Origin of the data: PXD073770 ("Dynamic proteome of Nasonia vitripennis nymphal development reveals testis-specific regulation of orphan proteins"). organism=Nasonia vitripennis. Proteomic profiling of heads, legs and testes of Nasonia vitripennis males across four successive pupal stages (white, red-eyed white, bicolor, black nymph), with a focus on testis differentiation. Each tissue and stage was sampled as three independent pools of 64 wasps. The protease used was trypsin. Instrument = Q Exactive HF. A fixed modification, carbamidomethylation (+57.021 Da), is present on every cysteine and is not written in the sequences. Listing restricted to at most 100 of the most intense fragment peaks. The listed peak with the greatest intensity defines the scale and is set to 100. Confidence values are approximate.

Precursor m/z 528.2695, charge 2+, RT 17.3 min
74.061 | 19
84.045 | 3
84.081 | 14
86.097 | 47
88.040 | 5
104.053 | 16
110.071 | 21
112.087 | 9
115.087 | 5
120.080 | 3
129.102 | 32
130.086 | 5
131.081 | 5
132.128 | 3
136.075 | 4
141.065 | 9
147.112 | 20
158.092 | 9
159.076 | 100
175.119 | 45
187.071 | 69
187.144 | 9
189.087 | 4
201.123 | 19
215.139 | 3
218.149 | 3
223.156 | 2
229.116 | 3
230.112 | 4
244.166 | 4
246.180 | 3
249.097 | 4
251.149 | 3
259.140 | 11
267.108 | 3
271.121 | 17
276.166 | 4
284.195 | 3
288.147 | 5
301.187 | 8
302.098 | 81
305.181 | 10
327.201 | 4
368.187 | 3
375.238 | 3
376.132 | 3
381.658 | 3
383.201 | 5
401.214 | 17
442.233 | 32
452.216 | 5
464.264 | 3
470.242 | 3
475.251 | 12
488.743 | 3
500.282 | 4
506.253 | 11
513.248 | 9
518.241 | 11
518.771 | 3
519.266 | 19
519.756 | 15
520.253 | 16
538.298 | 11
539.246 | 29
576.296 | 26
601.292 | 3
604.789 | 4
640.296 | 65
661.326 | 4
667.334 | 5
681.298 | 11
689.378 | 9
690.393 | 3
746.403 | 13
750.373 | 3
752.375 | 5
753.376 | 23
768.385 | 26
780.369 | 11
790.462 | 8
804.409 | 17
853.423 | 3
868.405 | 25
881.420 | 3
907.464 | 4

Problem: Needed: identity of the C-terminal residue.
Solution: Arginine (R).

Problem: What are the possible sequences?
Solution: MRTEYVTR
Probability: 99%
Next best: -

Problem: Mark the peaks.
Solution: 175.119 y1 | 276.166 y2 | 375.238 y3 | 538.298 y4 | 667.334 y5 | 768.385 y6 | 288.147 b2 | 518.241 b4 | 681.298 b5 | 780.369 b6 | 881.420 b7 | 158.092 y1-17 | 259.140 y2-17 | 750.373 y6-18 | 907.464 y7-17 | 271.121 b2-17 | 752.375 a6 | 853.423 a7 | 519.266 parent-18^2 | 519.756 parent-17^2 | 74.061 immonium T | 84.045 immonium E-18 | 104.053 immonium M | 112.087 immonium R-17 | 136.075 immonium Y | 520.253 parent-17^2 13C
Further peaks fit a co-eluting peptide: DADLTSM(+15.99)SAK (2+), giving 147.112 y1 | 187.071 b2 | 218.149 y2 | 302.098 b3 | 305.181 y3 | 452.216 y4 | 539.246 y5 | 640.296 y6 | 753.376 y7 | 868.405 y8